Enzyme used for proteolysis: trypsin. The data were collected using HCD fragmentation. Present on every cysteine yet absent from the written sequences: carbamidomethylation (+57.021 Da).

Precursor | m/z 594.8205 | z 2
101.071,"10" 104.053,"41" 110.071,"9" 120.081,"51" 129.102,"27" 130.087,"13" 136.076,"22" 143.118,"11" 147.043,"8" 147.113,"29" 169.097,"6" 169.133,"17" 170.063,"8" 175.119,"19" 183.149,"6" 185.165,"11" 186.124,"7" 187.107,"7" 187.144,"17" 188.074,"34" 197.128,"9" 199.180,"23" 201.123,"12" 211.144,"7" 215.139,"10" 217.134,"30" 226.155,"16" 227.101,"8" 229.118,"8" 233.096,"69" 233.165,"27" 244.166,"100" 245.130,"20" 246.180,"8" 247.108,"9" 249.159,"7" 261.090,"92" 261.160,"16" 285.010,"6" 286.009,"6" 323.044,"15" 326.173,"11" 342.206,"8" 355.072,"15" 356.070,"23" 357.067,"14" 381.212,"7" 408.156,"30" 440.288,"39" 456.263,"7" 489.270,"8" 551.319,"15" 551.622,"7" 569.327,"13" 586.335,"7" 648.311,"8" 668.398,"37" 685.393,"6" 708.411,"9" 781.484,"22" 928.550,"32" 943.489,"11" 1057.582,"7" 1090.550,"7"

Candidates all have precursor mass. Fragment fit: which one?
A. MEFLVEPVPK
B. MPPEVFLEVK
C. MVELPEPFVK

Best fit: A
Counting the matched b and y ions gives 9 for A, 3 for B and 3 for C.

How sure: 99%
What each peak is: {"imm. M": 104.053, "imm. F": 120.081, "y1-H2O": 129.102, "y1-NH3": 130.087, "y1": 147.113, "internal PV-CO": 169.133, "internal PV": 197.128, "internal VE-CO": 201.123, "y2-H2O": 226.155, "internal EP": 227.101, "internal VE": 229.118, "a2": 233.096, "internal FL-CO": 233.165, "y2": 244.166, "b2": 261.090, "internal FL": 261.160, "internal VEP": 326.173, "b3": 408.156, "y4": 440.288, "y8-NH3 2+": 456.263, "internal EFLV": 489.270, "y5-H2O": 551.319, "y5": 569.327, "y6": 668.398, "y7": 781.484, "y8": 928.550}